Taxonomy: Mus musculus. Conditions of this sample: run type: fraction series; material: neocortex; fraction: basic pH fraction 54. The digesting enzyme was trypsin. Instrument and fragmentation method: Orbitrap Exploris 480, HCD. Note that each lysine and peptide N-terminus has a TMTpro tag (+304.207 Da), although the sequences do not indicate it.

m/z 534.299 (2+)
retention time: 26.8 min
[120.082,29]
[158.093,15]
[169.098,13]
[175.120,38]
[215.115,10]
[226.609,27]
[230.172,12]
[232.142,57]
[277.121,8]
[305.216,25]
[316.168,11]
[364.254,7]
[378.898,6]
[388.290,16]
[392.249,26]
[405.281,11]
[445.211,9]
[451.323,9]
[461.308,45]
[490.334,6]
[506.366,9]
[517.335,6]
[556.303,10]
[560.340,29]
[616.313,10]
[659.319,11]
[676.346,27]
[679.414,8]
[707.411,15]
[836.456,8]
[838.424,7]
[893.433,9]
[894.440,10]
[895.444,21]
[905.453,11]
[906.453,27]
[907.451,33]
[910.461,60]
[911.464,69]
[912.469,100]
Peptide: SPAFEGR, probability 99%
Matched intensity: 43%; From protein: Death-inducer obliterator 1 (Dido1, Q8C9B9); Residues: 2092-2098; Protein's organism: Mus musculus; Residues whose order the peaks leave open: P2-A3
Labelled peaks: 175.120 [y1], 232.142 [y2], 676.346 [y6], 392.249 [b1], 560.340 [b3], 707.411 [b4], 836.456 [b5], 158.093 [y1-NH3], 215.115 [y2-NH3], 659.319 [y6-NH3], 364.254 [a1], 461.308 [a2], 679.414 [a4], 316.168 [int(PAF)], 445.211 [int(PAFE)], 120.082 [immonium F], 305.216 [whole tag]